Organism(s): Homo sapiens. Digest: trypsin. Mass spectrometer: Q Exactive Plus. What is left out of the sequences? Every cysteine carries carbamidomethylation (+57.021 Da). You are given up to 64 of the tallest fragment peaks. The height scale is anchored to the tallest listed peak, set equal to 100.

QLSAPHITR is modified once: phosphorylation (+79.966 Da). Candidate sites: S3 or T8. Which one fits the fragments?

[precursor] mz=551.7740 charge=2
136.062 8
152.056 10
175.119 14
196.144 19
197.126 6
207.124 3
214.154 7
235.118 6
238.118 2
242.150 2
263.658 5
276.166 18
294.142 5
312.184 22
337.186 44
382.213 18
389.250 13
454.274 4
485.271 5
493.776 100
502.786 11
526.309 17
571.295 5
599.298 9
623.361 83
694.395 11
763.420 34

The observation of y2 at 276.166, y5^2 at 312.184 and y5 at 623.361 is consistent with S3 and inconsistent with T8. The site turns out to be S3: QLS[Phospho]APHITR.

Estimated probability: 99%
Fragment assignments: 623.36 = y5; 763.42 = y7-H3PO4; 312.18 = y5^2; 276.17 = y2; 526.31 = y4; 175.12 = y1; 389.25 = y3; 502.79 = prec-H3PO4^2; 694.40 = y6; 214.15 = a2; 235.12 = int(PH); 263.66 = y4^2; 207.12 = int(PH-CO); 242.15 = b2